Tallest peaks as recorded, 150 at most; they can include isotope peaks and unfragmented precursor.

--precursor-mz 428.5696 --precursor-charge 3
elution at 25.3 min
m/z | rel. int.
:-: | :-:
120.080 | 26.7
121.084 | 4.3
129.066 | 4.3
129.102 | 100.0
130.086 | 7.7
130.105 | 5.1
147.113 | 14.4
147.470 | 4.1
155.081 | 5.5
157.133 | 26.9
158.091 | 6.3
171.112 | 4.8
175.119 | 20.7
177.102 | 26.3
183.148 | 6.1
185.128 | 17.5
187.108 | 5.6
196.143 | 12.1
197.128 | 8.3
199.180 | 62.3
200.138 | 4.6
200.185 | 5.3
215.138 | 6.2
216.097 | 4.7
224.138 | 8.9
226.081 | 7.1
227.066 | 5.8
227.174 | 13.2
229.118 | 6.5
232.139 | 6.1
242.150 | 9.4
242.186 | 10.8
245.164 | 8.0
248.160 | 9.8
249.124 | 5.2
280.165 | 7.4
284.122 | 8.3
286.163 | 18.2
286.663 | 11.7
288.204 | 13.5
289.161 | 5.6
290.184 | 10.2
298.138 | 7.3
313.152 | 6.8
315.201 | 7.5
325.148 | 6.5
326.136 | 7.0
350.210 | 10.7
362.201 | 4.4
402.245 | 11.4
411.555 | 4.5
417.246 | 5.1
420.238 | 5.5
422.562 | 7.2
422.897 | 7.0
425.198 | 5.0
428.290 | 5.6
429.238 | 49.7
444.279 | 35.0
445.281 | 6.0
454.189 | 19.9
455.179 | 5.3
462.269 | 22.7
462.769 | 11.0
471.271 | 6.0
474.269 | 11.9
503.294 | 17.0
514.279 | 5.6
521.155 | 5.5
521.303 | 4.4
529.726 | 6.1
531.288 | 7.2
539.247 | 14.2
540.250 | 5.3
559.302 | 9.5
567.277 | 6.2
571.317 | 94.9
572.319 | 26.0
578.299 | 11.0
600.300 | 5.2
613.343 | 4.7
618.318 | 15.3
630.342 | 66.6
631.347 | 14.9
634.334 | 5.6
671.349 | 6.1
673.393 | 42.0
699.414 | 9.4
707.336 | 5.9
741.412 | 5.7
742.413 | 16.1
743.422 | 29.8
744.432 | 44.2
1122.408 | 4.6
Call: QDVEIKPGELR (prob. 0.99)
Mods: none; Molecular formula: C55H94N16O19; Precursor mass error: -0.9 ppm; Cleavages seen: 7 of 10; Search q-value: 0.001; Observed mass: 1282.687 Da
Fragment annotation:
m/z 158.091: y1-NH3
m/z 175.119: y1
m/z 216.097: a2
m/z 226.081: b2-H2O
m/z 227.066: b2-NH3
m/z 284.122: internal PGE
m/z 286.163: y5 2+
m/z 286.663: y5 2+ isotope
m/z 288.204: y2
m/z 325.148: b3-H2O
m/z 326.136: b3-NH3
m/z 350.210: y6 2+
m/z 417.246: y3
m/z 422.562: precursor-H2O 3+
m/z 422.897: precursor-H2O 3+ isotope
m/z 454.189: b4-H2O
m/z 455.179: b4-NH3
m/z 462.269: y8-H2O 2+
m/z 462.769: y8-H2O 2+ isotope
m/z 471.271: y8 2+
m/z 474.269: y4
m/z 567.277: b5-H2O
m/z 571.317: y5
m/z 572.319: y5 isotope
m/z 699.414: y6

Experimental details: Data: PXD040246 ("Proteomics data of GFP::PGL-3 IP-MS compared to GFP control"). Organism: Caenorhabditis elegans. Peptides were produced with trypsin as the protease. Instrument and fragmentation method: Orbitrap Exploris 480, HCD.